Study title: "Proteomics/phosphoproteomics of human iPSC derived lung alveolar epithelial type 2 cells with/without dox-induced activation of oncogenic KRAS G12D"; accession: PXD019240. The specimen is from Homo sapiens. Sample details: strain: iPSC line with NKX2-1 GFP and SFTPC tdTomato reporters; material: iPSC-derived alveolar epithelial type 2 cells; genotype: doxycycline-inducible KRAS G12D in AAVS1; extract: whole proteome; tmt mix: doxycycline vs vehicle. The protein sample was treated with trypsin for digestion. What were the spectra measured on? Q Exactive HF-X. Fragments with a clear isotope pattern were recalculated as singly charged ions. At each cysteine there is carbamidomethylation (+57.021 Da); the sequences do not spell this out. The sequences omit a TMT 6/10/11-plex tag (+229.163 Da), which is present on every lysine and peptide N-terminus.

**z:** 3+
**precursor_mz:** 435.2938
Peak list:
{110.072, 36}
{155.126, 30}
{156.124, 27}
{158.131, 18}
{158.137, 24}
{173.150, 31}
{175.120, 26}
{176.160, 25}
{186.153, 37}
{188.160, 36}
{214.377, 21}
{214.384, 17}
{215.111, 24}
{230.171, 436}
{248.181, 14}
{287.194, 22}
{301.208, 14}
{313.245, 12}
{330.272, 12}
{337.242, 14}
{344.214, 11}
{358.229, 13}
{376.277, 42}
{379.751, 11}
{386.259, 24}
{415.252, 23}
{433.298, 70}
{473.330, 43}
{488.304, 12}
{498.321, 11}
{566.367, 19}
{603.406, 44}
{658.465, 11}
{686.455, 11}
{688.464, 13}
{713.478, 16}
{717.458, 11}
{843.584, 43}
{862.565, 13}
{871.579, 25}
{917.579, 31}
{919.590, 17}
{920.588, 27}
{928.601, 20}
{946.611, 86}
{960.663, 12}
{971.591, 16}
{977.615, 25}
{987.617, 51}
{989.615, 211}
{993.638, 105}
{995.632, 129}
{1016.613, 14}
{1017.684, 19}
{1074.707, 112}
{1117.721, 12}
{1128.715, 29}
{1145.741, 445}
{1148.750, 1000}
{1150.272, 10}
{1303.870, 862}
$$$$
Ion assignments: y1 = 376.277, y2 = 433.298, y4 = 603.406, y5 = 960.663, y6 = 1017.684, b1 = 287.194, b2 = 344.214, b4(2+) = 379.751, b5 = 871.579, b6 = 928.601, a5 = 843.584, prec = 1303.870, tag ion = 230.171
Ranking:
  GGKGLGK (prob. 0.90)
PTMs: only the fixed ones
Precursor error: +0.3 ppm
Intensity explained: 35%
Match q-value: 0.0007
Neutral mass: 1302.860 Da